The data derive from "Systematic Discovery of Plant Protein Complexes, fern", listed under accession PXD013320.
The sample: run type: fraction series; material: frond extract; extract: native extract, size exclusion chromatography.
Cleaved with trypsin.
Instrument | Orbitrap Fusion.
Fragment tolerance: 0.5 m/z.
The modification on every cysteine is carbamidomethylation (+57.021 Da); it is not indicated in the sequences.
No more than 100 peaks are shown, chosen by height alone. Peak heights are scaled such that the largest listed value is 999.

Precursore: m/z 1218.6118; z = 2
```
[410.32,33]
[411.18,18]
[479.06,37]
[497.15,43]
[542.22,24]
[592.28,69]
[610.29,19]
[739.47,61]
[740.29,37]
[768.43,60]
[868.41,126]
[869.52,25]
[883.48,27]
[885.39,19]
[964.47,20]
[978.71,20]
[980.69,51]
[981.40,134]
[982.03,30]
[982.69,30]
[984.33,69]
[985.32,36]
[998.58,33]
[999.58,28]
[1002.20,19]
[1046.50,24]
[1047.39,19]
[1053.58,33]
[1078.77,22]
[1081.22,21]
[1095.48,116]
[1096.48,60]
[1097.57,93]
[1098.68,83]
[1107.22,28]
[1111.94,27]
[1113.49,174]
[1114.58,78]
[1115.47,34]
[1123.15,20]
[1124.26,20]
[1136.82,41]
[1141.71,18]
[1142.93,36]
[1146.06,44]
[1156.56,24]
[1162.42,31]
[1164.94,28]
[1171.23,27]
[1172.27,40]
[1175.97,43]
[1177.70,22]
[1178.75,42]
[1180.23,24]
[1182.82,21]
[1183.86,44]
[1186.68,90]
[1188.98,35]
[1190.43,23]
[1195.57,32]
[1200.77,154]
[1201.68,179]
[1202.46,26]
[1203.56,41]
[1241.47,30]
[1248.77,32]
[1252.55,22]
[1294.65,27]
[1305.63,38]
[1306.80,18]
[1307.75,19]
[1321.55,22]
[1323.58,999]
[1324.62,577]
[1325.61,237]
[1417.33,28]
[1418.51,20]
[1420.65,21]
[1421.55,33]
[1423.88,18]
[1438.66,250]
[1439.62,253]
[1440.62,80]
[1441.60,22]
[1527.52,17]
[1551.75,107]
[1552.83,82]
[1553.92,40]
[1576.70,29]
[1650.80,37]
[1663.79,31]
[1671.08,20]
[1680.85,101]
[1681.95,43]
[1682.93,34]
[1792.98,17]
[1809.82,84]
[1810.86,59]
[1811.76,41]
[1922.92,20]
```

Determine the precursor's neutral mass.
2435.209 Da, found by subtracting 1.00728 from the m/z and multiplying the difference by 2.

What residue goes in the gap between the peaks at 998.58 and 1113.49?
The match is aspartate (D): gap 114.91, residue mass 115.03.

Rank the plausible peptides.
QLNASLEEIDPEITDIIEHEK 0.99

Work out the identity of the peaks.
542.22 y4, 768.43 y6, 883.48 y7, 984.33 y8, 1097.57 y9, 1323.58 y11, 1438.66 y12, 1551.75 y13, 1680.85 y14, 1809.82 y15, 1922.92 y16, 885.39 b8, 998.58 b9, 1113.49 b10, 1305.63 y11-H2O, 1420.65 y12-H2O, 1421.55 y12-NH3, 1663.79 y14-NH3, 497.15 b5-NH3, 610.29 b6-NH3, 739.47 b7-NH3, 868.41 b8-NH3, 981.40 b9-NH3, 1095.48 b10-H2O, 1321.55 b12-H2O, 1650.80 b15-H2O, 740.29 b7-NH3+i, 869.52 b8-NH3+i, 985.32 y8+i, 1114.58 b10+i, 1306.80 y11-H2O+i, 1324.62 y11+i, 1439.62 y12+i, 1552.83 y13+i, 1681.95 y14+i, 1810.86 y15+i

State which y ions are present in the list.
y4, y6, y7, y8, y9, y11, y12, y13, y14, y15 and y16.